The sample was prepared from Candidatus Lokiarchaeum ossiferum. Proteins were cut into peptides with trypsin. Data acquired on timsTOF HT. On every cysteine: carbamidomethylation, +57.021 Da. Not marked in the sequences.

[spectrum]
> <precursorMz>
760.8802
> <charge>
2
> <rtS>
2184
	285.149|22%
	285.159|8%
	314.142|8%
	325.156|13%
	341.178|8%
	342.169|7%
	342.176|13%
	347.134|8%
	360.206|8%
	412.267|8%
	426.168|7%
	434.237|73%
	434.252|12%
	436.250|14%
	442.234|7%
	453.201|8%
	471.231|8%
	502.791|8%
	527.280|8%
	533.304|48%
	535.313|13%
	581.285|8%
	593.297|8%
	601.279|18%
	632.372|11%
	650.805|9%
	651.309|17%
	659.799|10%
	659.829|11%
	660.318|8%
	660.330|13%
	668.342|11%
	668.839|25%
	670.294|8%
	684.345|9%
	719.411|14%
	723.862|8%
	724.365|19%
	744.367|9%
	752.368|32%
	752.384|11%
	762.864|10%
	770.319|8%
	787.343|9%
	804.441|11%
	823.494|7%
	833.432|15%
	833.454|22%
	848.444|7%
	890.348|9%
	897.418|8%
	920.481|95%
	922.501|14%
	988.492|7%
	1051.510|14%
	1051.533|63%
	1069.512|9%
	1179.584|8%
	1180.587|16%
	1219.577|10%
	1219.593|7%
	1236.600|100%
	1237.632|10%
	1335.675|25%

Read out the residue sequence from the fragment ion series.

Given a precursor m/z of 760.8802 and a charge of 2+, the neutral mass equals 1519.746 Da.

From a start of water plus a proton (19.018), the y ions read from the C-terminal end:
y? 434.237: +415.219 = an unassigned stretch
y? 533.304: +99.067 = V
y? 632.372: +99.068 = V
y? 719.411: +87.039 = S
y? 833.454: +114.043 = N
y? 920.481: +87.027 = S
y? 1051.533: +131.052 = M
y? 1179.584: +128.051 = Q
y? 1236.600: +57.016 = G
y? 1335.675: +99.075 = V
Last y ion to MH+: 185.08 = tentatively A + N, or G + Q, order unknown

For the b series, read from the N-terminus and start from a proton (1.007):
b? 285.159: +284.152 = tentatively Q + R, order unknown
b? 342.176: +57.017 = G
b? 601.279: +259.103 = tentatively C(+57.02) + V, or M + Q, order unknown

What the steps support is [185.08]VGQMSNSVV[415.219]; they leave the rest open.

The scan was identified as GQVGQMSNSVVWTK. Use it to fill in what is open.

GQ accounts for the 185.08 gap (calc. 185.080).
WTK accounts for the 415.219 gap (calc. 415.222).
The peptide's calculated mass is 1519.745 Da.

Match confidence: near certain, 99%
What each peak is: 1236.600: y11 | 920.481: y8 | 434.237: y3 | 1051.533: y9 | 533.304: y4 | 752.368: precursor-NH3++ | 1335.675: y12 | 833.454: y7 | 601.279: b6 | 719.411: y6 | 660.330: y12-NH3++ iso1 | 342.176: b4 | 325.156: b4-NH3 | 668.342: y12++ | 632.372: y5 | 659.829: y12-NH3++ | 1219.577: y11-NH3 | 1069.512: b11-H2O | 723.862: y13-NH3++ | 670.294: b7-H2O | 453.201: b5-NH3 | 581.285: y10-H2O++ | 1179.584: y10 | 285.159: b3